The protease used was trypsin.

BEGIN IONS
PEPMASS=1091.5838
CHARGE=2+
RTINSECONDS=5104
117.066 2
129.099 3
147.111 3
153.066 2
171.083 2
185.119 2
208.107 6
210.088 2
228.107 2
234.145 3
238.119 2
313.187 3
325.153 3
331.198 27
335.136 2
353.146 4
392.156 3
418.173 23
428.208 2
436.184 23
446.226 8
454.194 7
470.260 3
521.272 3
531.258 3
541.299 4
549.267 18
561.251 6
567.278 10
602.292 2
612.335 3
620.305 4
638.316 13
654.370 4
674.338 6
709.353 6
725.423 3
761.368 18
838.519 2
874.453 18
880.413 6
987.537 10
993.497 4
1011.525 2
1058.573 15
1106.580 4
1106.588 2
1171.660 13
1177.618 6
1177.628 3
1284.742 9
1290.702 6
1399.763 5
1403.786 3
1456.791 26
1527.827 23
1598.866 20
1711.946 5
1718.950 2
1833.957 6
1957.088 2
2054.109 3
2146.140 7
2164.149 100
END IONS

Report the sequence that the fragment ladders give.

Precursor (2+) at m/z 1091.5838: neutral mass 2181.153 Da.

Beginning at water plus a proton (19.018), read the y ions from the C-terminus:
y1 147.111: +128.093 = K
y2 234.145: +87.034 = S
y3 331.198: +97.053 = P
y4 446.226: +115.028 = D
y5 561.251: +115.025 = D
y6 674.338: +113.087 = L/I
y7 761.368: +87.030 = S
y8 874.453: +113.085 = L/I
y9 987.537: +113.084 = L/I
y10 1058.573: +71.036 = A
y11 1171.660: +113.087 = L/I
y12 1284.742: +113.082 = L/I
y13 1399.763: +115.021 = D
y14 1456.791: +57.028 = G
y15 1527.827: +71.036 = A
y16 1598.866: +71.039 = A
y17 1711.946: +113.080 = L/I
y(n) 2054.109: +342.163 = a gap consistent with R + W
MH+ - last y ion: 128.05 = Q

Result: Q(342.163 Da)LAAGDLLALLSLDDPSK, incomplete where a mass is shown. Each L may be isoleucine.

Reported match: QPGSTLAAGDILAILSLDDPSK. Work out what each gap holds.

342.163: PGST, 342.154 by calculation
Its calculated mass is 2181.153 Da, and the precursor gives 2181.153.

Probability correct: 0.99
Fragment matches:
- y1, 147.111
- b2-18, 208.107
- y2, 234.145
- y3-18, 313.187
- y3, 331.198
- b4-17, 353.146
- y4, 446.226
- b5-17, 454.194
- y5, 561.251
- b6-17, 567.278
- b7-17, 638.316
- y6, 674.338
- b8-17, 709.353
- y7, 761.368
- y8, 874.453
- b10-18, 880.413
- y9, 987.537
- b11-18, 993.497
- y10, 1058.573
- b12-18, 1106.588
- y11, 1171.660
- b13-18, 1177.618
- y12, 1284.742
- b14-18, 1290.702
- y13, 1399.763
- b15-18, 1403.786
- y14, 1456.791
- y15, 1527.827
- y16, 1598.866
- y17, 1711.946
- b19-18, 1833.957
- y21, 2054.109